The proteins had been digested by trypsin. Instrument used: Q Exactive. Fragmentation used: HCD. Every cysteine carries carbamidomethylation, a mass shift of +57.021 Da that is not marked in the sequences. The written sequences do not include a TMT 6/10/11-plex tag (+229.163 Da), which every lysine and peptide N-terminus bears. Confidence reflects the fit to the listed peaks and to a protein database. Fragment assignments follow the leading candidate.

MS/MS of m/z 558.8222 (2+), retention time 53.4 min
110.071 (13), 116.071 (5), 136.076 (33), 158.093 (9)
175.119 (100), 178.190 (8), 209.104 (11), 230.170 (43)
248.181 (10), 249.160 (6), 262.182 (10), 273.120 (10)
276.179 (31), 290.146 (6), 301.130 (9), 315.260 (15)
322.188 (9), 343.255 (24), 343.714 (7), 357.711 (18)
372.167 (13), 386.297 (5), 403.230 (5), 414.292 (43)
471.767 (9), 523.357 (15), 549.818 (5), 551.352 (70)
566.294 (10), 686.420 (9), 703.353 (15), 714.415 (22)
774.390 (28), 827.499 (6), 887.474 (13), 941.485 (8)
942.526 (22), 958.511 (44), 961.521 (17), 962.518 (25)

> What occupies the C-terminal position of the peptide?
Arginine, written R.

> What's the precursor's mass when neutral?
(m/z − 1.00728) × 2 = 1115.630 Da.

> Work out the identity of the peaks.
  175.119 y1 +R
  290.146 y2 +D
  403.230 y3 +I
  566.294 y4 +Y
  703.353 y5 +H
  774.390 y6 +A
  343.255 b1 +L
  414.292 b2 +A
  551.352 b3 +H
  714.415 b4 +Y
  357.711 b4^2
  827.499 b5 +I
  942.526 b6 +D
  471.767 b6^2
  158.093 y1-NH3
  273.120 y2-NH3
  315.260 a1
  386.297 a2
  523.357 a3
  686.420 a4
  549.818 prec-H2O^2
  209.104 int(AH)
  301.130 int(HY)
  372.167 int(AHY)
  110.071 H immonium
  136.076 Y immonium
  230.170 intact tag

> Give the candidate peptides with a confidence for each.
LAHYIDR (95%)